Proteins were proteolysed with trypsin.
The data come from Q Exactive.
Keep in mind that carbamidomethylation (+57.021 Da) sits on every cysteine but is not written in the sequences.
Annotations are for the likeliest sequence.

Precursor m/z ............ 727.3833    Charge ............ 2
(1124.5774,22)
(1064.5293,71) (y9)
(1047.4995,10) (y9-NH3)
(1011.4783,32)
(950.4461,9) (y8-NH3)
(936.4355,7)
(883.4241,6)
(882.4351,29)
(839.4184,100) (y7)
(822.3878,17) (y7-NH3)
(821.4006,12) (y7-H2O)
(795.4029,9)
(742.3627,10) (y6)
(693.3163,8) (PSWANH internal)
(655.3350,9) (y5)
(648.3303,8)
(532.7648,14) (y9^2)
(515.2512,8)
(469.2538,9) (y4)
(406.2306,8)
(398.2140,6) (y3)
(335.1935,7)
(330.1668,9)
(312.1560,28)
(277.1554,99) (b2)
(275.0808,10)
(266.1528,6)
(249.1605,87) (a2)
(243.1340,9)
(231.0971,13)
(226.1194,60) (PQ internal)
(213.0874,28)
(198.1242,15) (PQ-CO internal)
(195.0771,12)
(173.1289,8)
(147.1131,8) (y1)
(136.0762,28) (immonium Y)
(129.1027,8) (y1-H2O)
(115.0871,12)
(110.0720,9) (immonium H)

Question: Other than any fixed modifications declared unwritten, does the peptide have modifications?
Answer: The answer is no.

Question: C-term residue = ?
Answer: Lysine (K).

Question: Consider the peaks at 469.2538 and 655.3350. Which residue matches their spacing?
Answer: The difference is 186.0812, which corresponds to tryptophan (W), residue mass 186.0793.

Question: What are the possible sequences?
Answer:
  IYIPQPSWANHK (confidence 0.99)
Probable second peptide in the scan: ETVLESFNQATSK, 2+, precursor 727.36. Ions: b2 231.10, b3 330.17, y3 335.19, y4 406.23, y6 648.33, y7 795.40, y8 882.44, y9 1011.48